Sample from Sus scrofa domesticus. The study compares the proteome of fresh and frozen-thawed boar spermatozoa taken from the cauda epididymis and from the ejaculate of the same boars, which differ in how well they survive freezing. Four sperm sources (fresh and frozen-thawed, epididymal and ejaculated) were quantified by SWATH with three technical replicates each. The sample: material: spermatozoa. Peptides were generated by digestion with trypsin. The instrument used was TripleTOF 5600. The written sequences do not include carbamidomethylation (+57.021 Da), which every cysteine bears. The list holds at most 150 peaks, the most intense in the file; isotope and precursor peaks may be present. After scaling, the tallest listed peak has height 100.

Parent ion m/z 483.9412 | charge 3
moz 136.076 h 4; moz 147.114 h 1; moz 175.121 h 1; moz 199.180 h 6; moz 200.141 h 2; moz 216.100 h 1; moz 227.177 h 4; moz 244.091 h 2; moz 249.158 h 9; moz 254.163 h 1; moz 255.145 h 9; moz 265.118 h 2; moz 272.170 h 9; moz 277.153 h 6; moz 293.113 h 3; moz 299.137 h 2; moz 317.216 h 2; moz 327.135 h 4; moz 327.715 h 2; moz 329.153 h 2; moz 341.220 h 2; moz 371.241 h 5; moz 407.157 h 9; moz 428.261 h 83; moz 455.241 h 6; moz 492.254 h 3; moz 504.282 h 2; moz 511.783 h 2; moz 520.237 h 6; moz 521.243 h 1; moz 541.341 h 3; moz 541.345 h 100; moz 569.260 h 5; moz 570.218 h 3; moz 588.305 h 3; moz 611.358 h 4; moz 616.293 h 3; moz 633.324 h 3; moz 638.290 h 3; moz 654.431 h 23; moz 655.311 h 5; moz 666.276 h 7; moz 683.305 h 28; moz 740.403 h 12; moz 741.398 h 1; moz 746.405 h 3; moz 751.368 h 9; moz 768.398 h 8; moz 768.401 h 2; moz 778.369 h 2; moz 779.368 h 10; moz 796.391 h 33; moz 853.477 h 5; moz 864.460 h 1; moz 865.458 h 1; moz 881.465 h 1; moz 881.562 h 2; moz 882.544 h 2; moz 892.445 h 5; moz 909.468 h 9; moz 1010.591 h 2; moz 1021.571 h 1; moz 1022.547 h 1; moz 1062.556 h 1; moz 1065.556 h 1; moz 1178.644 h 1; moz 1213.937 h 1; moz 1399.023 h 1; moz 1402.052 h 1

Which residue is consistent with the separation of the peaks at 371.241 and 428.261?
Taking the difference yields 57.020, in agreement with glycine (G), residue mass 57.021.

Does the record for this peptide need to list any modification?
No, none.

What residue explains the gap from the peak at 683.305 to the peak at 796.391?
The spacing comes out at 113.086. That corresponds to leucine or isoleucine (L/I), residue mass 113.084.

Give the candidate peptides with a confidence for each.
{"IYYENILLGVPR": "99%"}

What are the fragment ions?
175.121 → y1
272.170 → y2
371.241 → y3
428.261 → y4
541.345 → y5
654.431 → y6
327.715 → y6++
881.562 → y8
1010.591 → y9
277.153 → b2
569.260 → b4
683.305 → b5
796.391 → b6
909.468 → b7
1022.547 → b8
1178.644 → b10
254.163 → y2-H2O
255.145 → y2-NH3
666.276 → b5-NH3
778.369 → b6-H2O
779.368 → b6-NH3
892.445 → b7-NH3
1062.556 → b9-NH3
249.158 → a2
655.311 → a5
199.180 → int IL-CO
227.177 → int IL
244.091 → int EN
265.118 → int YE-CO
293.113 → int YE
299.137 → int YY-CO
327.135 → int YY
341.220 → int NIL
407.157 → int YEN
520.237 → int YENI
570.218 → int YYEN
136.076 → immonium Y
521.243 → int YENI M+1